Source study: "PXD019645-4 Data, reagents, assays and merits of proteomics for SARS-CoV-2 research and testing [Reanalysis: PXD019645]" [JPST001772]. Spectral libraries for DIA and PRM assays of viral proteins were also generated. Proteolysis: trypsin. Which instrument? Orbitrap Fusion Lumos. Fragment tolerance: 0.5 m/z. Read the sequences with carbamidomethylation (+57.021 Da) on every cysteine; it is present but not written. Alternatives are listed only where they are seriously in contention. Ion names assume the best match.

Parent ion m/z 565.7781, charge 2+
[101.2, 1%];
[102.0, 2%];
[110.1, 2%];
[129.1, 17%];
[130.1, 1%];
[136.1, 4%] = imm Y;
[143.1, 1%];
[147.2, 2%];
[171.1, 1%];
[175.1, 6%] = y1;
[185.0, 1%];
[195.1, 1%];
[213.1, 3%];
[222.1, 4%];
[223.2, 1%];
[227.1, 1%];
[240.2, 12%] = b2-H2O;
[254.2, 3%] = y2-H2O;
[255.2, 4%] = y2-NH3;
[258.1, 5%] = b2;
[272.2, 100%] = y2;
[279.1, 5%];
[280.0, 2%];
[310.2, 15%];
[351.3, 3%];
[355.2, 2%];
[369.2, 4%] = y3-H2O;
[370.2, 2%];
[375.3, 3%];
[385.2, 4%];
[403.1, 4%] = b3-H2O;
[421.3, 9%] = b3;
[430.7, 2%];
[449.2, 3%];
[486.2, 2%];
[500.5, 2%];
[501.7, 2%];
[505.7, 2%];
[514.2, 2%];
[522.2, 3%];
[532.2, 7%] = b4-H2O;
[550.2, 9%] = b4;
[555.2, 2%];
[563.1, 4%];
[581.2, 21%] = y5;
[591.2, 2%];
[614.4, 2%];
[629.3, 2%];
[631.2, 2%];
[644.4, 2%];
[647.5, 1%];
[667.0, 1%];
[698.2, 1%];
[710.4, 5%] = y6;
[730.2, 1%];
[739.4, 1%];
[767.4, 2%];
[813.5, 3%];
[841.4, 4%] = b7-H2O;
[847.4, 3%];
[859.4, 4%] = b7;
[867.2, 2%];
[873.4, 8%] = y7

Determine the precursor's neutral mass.
Take the m/z, subtract 1.00728, multiply what remains by 2, and you get 1129.542 Da.

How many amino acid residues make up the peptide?
Its length is 9 residues.

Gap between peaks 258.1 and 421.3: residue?
Observed 163.2, residue mass 163.1, matched to tyrosine (Y).

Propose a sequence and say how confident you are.
- EKYEPPDPR	99%

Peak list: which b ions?
b2, b3, b4 and b7.